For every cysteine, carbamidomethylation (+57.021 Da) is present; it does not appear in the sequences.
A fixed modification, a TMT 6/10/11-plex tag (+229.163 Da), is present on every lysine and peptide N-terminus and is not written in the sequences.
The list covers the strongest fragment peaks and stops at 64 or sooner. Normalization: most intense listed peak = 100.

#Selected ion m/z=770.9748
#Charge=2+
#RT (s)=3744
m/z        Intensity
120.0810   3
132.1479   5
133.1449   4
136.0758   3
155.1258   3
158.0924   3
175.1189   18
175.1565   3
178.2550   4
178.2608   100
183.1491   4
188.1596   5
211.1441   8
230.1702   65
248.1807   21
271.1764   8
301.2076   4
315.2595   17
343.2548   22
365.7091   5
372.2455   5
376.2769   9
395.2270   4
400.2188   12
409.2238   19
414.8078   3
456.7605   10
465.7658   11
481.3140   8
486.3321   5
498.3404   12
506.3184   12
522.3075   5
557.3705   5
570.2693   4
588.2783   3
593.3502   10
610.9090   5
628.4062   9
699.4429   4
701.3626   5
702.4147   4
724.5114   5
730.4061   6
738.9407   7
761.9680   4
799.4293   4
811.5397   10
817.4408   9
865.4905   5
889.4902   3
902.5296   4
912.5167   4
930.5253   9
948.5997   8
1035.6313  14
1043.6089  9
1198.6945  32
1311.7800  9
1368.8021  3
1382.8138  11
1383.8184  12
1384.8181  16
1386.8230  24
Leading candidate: IYSHSLLPIIR (confidence 99%)
Mods: only the fixed ones | Calculated monoisotopic mass: 1539.9340 Da | Error: +0.7 ppm | Backbone bonds with an ion: 8 of 10 | Measured neutral mass: 1539.935 Da | Order taken from the database: P8-I10
Assignments:
136.0758 → imm Y
158.0924 → y1-NH3
175.1189 → y1
183.1491 → internal-LP-CO
211.1441 → internal-LP
230.1702 → tag ion
271.1764 → y2-NH3
315.2595 → a1
343.2548 → b1
400.2188 → b5-H2O^2
409.2238 → b5^2
456.7605 → b6-H2O^2
465.7658 → b6^2
481.3140 → y4-NH3
498.3404 → y4
506.3184 → b2
522.3075 → b7^2
593.3502 → b3
702.4147 → a4
724.5114 → y6
730.4061 → b4
761.9680 → parent-H2O^2
799.4293 → b5-H2O
811.5397 → y7
817.4408 → b5
902.5296 → a6
912.5167 → b6-H2O
930.5253 → b6
948.5997 → y8
1035.6313 → y9
1043.6089 → b7
1198.6945 → y10

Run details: Origin (species): Cricetulus griseus. Sample details: tmt channels: CHO-K1-IgG cells, CHL-YN-IgG cells, lung tissue (triplicates); fraction: 23. Cleaved with trypsin. The measurements used Orbitrap Fusion Lumos as the mass spectrometer and HCD for fragmentation.